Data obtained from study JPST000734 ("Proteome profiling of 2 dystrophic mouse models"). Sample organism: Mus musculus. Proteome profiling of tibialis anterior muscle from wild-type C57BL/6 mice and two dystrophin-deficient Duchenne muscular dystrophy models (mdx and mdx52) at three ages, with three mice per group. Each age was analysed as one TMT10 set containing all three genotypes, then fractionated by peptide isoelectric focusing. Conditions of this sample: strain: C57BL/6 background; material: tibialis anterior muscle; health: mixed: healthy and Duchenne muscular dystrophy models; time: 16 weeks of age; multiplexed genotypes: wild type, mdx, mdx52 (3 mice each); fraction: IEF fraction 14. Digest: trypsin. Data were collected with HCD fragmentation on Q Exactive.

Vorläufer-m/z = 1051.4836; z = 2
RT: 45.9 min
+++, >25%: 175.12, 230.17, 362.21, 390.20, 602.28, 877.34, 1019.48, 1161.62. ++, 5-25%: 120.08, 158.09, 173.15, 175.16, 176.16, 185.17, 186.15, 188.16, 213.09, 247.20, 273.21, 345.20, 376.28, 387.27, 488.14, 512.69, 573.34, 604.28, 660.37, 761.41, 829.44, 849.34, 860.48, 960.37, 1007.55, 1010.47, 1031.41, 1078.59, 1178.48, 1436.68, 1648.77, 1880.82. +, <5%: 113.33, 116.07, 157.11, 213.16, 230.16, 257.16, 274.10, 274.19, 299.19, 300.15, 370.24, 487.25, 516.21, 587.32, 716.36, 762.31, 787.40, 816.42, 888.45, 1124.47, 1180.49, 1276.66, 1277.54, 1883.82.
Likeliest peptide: [TMT6plex]-C[Carbamidomethyl]PDC[Carbamidomethyl]DM[Oxidation]AFVTSGELVR
Probability: 99%
Other contenders: none found
Elemental formula: C84[13C]4H141N22[15N]O30S3 | Theoretical neutral mass: 2100.9481 Da | Precursor error: +2.1 ppm | Bond coverage: 14 of 15 | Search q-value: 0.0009 | Precursor neutral mass: 2100.953 Da | Order not shown by the fragments: G12-E13
Peak identities: b1 = 390.20, a1 = 362.21, tag ion = 230.17, b3 = 602.28, precursor-CH4SO^2 = 1019.48, y1 = 175.12, b5 = 877.34, y11-CH4SO = 1161.62, y13-CH4SO = 1436.68, y15-CH4SO = 1648.77, y3 = 387.27, y6 = 660.37, imm F = 120.08, y10 = 1078.59, y8 = 860.48, y7 = 761.41, b7-CH4SO = 1031.41, y5 = 573.34, a5 = 849.34, y9 = 1007.55, y1-NH3 = 158.09, internal-PDC[Carbamidomethyl]D = 488.14, b8-CH4SO = 1178.48, internal-PD = 213.09, internal-LV-CO = 185.17, b6-CH4SO = 960.37, y2-NH3 = 257.16, internal-GEL = 300.15, b4 = 762.31, y1-H2O = 157.11, internal-LV = 213.16, b2 = 487.25, y2 = 274.19, y3-NH3 = 370.24, y12-CH4SO = 1276.66, internal-SGE = 274.10